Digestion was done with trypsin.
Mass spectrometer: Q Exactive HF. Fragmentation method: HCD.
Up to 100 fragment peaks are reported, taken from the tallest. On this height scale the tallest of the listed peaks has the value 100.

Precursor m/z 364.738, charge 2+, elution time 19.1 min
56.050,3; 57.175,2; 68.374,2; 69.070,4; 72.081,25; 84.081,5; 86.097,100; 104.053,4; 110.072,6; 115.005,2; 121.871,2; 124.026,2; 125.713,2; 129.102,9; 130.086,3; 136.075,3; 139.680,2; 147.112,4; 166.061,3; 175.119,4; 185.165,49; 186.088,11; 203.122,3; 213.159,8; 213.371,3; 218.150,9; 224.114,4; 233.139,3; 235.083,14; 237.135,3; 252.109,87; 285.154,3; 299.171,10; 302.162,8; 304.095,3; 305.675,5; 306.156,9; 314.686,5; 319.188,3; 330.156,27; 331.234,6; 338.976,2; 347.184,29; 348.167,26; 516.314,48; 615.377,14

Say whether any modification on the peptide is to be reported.
Modifications to report: none.

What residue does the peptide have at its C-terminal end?
It is lysine (K).

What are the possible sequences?
IVGQLAK 0.95

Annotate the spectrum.
72.081 (immonium V); 84.081 (immonium K-NH3); 86.097 (immonium L/I); 129.102 (y1-H2O); 130.086 (y1-NH3); 147.112 (y1); 185.165 (a2); 186.088 (internal GQ); 213.159 (b2); 218.150 (y2); 285.154 (internal VGQ); 299.171 (internal GQL); 331.234 (y3); 516.314 (y5); 615.377 (y6)

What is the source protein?
dolichyl-phosphate beta-glucosyltransferase (SAMN05192540_2362, A0A1H4PSU6, Maribacter dokdonensis), residues 367 to 373.

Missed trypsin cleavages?
No missed sites.